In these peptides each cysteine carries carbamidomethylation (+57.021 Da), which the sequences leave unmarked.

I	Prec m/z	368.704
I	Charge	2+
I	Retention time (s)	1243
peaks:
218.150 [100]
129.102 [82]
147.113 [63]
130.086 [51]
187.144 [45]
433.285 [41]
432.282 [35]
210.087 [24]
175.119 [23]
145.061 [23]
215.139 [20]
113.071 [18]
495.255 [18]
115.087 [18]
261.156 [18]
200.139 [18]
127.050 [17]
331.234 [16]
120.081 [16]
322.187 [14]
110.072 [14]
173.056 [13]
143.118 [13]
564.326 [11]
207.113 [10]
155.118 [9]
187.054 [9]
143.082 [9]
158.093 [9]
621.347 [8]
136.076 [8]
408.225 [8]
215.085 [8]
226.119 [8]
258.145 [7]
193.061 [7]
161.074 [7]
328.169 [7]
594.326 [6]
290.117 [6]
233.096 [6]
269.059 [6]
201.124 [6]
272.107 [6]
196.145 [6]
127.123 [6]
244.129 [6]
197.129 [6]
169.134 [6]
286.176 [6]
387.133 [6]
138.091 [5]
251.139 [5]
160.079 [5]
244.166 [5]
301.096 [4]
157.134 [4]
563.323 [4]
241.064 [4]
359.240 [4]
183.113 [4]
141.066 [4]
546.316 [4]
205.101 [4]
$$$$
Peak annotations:
115.087 a(2)
120.081 Imm-F
129.102 y(1)-H2O
130.086 y(1)-NH3
143.082 b(2)
147.113 y(1)
244.129 y(2)-NH3
258.145 int. AVS
261.156 y(2)
408.225 y(3)
495.255 y(4)
594.326 y(5)
Sequence: AAVSFNK
Certainty: 98%
Other possibilities: none
Modifications: none
Theoretical neutral mass: 735.3915 Da
Share of listed intensity explained: 32%
Bond coverage: 5 of 6
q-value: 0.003
Protein match: FK506-binding protein 15 (Fkbp15, Q6P9Q6)
Organism: Mus musculus
Precursor neutral mass: 735.393 Da
Stretches of unproven order: none

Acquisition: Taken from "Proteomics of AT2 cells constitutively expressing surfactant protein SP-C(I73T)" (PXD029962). The sample is from Mus musculus. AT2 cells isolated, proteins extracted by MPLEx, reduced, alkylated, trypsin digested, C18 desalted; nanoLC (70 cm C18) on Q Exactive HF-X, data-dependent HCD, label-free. Experimental condition: strain: C57BL/6J; material: isolated lung alveolar type 2 cells; genotype: Sftpc I73T knock-in with Emc3 deletion in AT2 cells (I73T/CreERT;Emc3 flox/flox). Digestion enzyme: trypsin. The peptide ions were fragmented by HCD.